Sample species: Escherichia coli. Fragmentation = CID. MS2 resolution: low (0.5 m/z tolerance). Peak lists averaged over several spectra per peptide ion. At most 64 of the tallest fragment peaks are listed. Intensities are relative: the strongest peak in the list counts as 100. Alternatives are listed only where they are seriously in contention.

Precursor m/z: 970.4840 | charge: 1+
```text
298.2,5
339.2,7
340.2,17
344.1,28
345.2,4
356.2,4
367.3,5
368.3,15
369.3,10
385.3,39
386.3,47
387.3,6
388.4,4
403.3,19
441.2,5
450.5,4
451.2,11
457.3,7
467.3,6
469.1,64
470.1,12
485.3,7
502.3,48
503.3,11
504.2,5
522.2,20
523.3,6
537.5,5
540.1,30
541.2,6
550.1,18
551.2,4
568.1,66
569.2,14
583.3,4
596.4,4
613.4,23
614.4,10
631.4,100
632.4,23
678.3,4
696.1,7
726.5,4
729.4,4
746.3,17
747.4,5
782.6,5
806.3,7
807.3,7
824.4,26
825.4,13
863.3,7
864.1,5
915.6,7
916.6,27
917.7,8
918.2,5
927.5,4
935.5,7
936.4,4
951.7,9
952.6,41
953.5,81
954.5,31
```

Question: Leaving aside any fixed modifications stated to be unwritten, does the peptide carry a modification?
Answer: Yes, namely cyclisation to pyroglutamate on Q1.

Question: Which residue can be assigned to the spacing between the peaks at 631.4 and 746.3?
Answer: It works out to 114.9, which fits aspartate (D) (residue mass 115.0).

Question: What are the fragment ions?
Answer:
340.2 b(3)
385.3 y(3)-H2O
386.3 y(3)-NH3
387.3 y(3)-NH3 iso1
403.3 y(3)
451.2 b(4)-H2O
469.1 b(4)
470.1 b(4) iso1
502.3 y(4)
503.3 y(4) iso1
550.1 b(5)-H2O
551.2 b(5)-H2O iso1
568.1 b(5)
569.2 b(5) iso1
613.4 y(5)-H2O
614.4 y(5)-H2O iso1
631.4 y(5)
632.4 y(5) iso1
746.3 y(6)
747.4 y(6) iso1
824.4 b(7)
825.4 b(7) iso1
952.6 prec-H2O
953.5 prec-NH3

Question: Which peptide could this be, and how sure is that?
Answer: Q[-17.0265]LDEVQQK
Conf.: 99%

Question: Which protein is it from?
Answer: Protein HemX (hemX, P09127), residues 114 to 121.

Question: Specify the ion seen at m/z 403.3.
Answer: m/z 403.3 = y(3); the last 3 residues (QQK), charge 1+.